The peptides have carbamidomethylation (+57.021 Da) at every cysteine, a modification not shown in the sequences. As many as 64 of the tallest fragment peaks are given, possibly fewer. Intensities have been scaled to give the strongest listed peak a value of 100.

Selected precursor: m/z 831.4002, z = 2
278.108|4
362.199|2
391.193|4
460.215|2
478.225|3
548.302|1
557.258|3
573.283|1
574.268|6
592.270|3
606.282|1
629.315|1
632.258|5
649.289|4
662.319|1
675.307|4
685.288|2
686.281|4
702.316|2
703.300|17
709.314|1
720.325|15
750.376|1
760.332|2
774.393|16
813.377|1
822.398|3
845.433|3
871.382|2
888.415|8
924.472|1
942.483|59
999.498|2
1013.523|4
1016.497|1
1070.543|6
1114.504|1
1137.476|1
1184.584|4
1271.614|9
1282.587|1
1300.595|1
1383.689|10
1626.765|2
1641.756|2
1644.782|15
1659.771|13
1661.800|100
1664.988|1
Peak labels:
ion	m/z
b2	278.108
y3	362.199
b3	391.193
b4-H2O	460.215
b4	478.225
y5	548.302
b5-H2O	574.268
b5	592.270
b6-NH3	632.258
b6	649.289
b7-H2O	702.316
b7-NH3	703.300
b7	720.325
y7	774.393
prec-H2O++	822.398
y8	845.433
b9-NH3	871.382
b9	888.415
y9-H2O	924.472
y9	942.483
y10	1013.523
y11	1070.543
b11	1114.504
y12	1184.584
y13	1271.614
b13-H2O	1282.587
b13	1300.595
prec	1661.800
Top hit: YNLSNGAPAPESVTNK
How sure: 0.99
Modified residues: none; Theoretical neutral mass: 1660.8057 Da; Error: -11.9 ppm; Matched intensity: 80%; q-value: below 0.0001; From protein: Phosphoglucomutase (PDIGIT_LOCUS13590, A0A9W4XQD5); Protein positions: 171-186; Protein's organism: Periconia digitata

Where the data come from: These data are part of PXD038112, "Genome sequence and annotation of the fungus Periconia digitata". Sample origin: Periconia digitata. Conditions of this sample: strain: Y3 (CNCM I-4278); material: mycelium. The protease here was trypsin. What were the spectra measured on? timsTOF Pro.